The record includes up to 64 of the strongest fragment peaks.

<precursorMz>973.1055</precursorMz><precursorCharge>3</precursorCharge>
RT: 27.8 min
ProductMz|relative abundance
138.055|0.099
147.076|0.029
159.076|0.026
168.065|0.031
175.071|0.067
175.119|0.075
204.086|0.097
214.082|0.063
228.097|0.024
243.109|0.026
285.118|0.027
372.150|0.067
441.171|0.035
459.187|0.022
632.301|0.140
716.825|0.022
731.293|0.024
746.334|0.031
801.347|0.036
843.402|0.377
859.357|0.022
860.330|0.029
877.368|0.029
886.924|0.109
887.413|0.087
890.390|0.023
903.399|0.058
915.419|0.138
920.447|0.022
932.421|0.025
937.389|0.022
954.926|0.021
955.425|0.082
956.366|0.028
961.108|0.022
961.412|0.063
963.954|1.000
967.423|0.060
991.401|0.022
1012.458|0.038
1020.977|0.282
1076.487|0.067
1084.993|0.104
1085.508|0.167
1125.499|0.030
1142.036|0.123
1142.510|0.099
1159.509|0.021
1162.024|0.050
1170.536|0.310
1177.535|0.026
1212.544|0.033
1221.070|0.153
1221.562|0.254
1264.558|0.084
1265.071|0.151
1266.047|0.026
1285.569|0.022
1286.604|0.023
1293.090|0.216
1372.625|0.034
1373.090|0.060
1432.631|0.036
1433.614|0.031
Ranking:
1. SSGTGSTGNQNPGSPRPGSTGTWNPGSSER, probability 99%
Modified residues: none
Molecular formula: C116H181N41O48
Monoisotopic mass: 2916.2983 Da
Mass error: -1.2 ppm
Intensity explained: 75%
Bond coverage: 17 of 29
Measured neutral mass: 2916.295 Da
Peak assignments:
147.076 → a2
159.076 → internal GT
175.071 → b2
175.119 → y1
214.082 → b3-H2O
243.109 → internal NQ
372.150 → b5-H2O
459.187 → b6-H2O
632.301 → y6
716.825 → y14++
731.293 → b9-H2O
746.334 → y7
843.402 → y16++
859.357 → b10-H2O
860.330 → b10-NH3
877.368 → b10
886.924 → y17++
915.419 → y18++
932.421 → y8
955.425 → y19-NH3++
963.954 → y19++
967.423 → p-NH3+++
991.401 → b11
1012.458 → y20-NH3++
1020.977 → y20++
1076.487 → y21-NH3++
1084.993 → y21++
1142.036 → y22++
1162.024 → y23-NH3++
1170.536 → y23++
1212.544 → y24-NH3++
1221.070 → y24++
1221.562 → y24++ iso1
1264.558 → y25++
1293.090 → y26++
1432.631 → y14

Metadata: Taxon: Homo sapiens. Note that fragmentation was by HCD.